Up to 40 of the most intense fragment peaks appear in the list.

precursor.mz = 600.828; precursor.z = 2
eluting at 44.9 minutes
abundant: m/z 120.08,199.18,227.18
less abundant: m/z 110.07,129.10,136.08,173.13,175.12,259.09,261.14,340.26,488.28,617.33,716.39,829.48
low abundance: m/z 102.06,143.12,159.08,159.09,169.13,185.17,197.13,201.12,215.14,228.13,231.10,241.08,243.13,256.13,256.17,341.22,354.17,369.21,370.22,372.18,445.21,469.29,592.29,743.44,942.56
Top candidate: EEILVEALER
Posterior probability: 0.99
Explained intensity: 31%; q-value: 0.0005; Source protein: Serine/arginine (SR)-type shuttling mRNA binding protein NPL3 (NPL3, Q01560); Location: 248-257; Measured neutral mass: 1199.641 Da; Residues whose order the peaks leave open: A7-E9
Labelled peaks:
716.39 y(6)+
617.33 y(5)+
259.09 b(2)+
829.48 y(7)+
175.12 y(1)+
488.28 y(4)+
231.10 a(2)+
354.17 b(3)-H2O+
942.56 y(8)+
372.18 b(3)+
241.08 b(2)-H2O+
102.06 a(1)+

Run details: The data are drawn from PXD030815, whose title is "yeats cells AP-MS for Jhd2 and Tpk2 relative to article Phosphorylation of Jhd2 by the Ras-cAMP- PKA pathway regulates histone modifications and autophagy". Organism of origin: Saccharomyces cerevisiae. Sample conditions: material: affinity-purified protein complexes from cell lysate; medium: YPD rich medium; time: grown to OD600 1.0; extract: anti-FLAG or IgG bead affinity purification, on-bead trypsin digest. Digestion of the proteins employed trypsin. Acquisition details: instrument Q Exactive HF, fragmentation HCD.